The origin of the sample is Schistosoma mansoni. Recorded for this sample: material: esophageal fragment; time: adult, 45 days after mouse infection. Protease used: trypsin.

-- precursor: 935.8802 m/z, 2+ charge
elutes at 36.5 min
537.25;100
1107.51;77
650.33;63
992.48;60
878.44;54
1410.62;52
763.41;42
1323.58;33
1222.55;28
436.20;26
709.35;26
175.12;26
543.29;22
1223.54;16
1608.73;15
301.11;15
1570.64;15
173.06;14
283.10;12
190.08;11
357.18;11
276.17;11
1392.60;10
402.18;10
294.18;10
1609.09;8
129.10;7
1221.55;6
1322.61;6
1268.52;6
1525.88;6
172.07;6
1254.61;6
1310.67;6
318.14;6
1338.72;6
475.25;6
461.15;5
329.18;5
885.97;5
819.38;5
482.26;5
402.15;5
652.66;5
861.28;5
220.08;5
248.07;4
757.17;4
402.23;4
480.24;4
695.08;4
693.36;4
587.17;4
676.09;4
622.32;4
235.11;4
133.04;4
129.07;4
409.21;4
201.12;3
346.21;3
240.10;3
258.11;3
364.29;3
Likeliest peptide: DGQC(+57.02)STDN(+0.98)NDIITC(+57.02)TR
Probability: 95%
Modifications: carbamidomethylation on C4, deamidation on N8 and carbamidomethylation on C14; Formula: C70H115N23O33S2; Calculated monoisotopic mass: 1869.7469 Da; Mass error: -0.6 ppm; Matched intensity: 66%; Precursor neutral mass: 1869.746 Da; Order not fixed by the main ion series: D1-G2, T6-D7
Identified fragments:
537.25;100 = y4
1107.51;77 = y9
650.33;63 = y5
992.48;60 = y8
878.44;54 = y7
1410.62;52 = y12
763.41;42 = y6
1323.58;33 = y11
1222.55;28 = ?
436.20;26 = y3
709.35;26 = ?
175.12;26 = y1
543.29;22 = ?
1223.54;16 = ?
1608.73;15 = ?
301.11;15 = b3
1570.64;15 = y13
173.06;14 = b2
283.10;12 = b3-H2O
190.08;11 = ?
357.18;11 = ?
276.17;11 = y2
1392.60;10 = y12-H2O
402.18;10 = ?
294.18;10 = ?
1609.09;8 = ?
129.10;7 = ?
1221.55;6 = ?
1322.61;6 = ?
1268.52;6 = ?
1525.88;6 = ?
172.07;6 = ?
1254.61;6 = ?
1310.67;6 = ?
318.14;6 = ?
1338.72;6 = ?
475.25;6 = ?
461.15;5 = b4
329.18;5 = ?
885.97;5 = ?
819.38;5 = ?
482.26;5 = ?
402.15;5 = ?
652.66;5 = ?
861.28;5 = ?
220.08;5 = internal-C(+57.02)S-CO
248.07;4 = internal-C(+57.02)S
757.17;4 = ?
402.23;4 = ?
480.24;4 = ?
695.08;4 = ?
693.36;4 = ?
587.17;4 = ?
676.09;4 = ?
622.32;4 = ?
235.11;4 = ?
133.04;4 = imm. C(cam)
129.07;4 = ?
409.21;4 = ?
201.12;3 = ?
346.21;3 = ?
240.10;3 = ?
258.11;3 = ?
364.29;3 = ?